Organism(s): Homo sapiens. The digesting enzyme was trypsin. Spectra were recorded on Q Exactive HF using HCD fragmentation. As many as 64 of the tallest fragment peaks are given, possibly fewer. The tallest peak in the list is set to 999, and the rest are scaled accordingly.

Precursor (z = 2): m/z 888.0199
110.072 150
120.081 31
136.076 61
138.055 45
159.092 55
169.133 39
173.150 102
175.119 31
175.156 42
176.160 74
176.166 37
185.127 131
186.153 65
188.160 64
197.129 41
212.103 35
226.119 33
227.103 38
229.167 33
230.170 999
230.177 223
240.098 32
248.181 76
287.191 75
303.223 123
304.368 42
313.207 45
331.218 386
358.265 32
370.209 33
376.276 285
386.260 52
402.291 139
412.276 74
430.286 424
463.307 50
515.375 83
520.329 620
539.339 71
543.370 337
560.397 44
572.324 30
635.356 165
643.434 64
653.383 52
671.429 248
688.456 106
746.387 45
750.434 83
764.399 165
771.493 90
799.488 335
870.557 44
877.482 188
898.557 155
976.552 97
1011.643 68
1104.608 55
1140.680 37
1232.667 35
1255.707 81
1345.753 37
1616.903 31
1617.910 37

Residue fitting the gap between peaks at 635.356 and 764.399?
It works out to 129.043, which fits glutamate (E) (residue mass 129.043).

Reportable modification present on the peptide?
Yes: a TMT 6/10/11-plex tag on the N-terminus and a TMT 6/10/11-plex tag on K12.

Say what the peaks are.
376.276: y1 +K[TMT6plex] | 463.307: y2 +S | 520.329: y3 +G | 635.356: y4 +D | 764.399: y5 +E | 877.482: y6 +I | 976.552: y7 +V | 1104.608: y8 +Q | 1232.667: y9 +Q | 1345.753: y10 +L | 331.218: b1 +[TMT6plex]-T | 430.286: b2 +V | 543.370: b3 +L | 671.429: b4 +Q | 799.488: b5 +Q | 898.557: b6 +V | 1011.643: b7 +I | 1140.680: b8 +E | 1255.707: b9 +D | 358.265: y1-H2O | 746.387: y5-H2O | 412.276: b2-H2O | 303.223: a1 | 402.291: a2 | 515.375: a3 | 643.434: a4 | 771.493: a5 | 870.557: a6 | 370.209: int. LQQ | 230.170: whole tag

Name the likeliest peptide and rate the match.
[TMT6plex]-TVLQQVIEDGSK[TMT6plex]
Chance of being right: 99%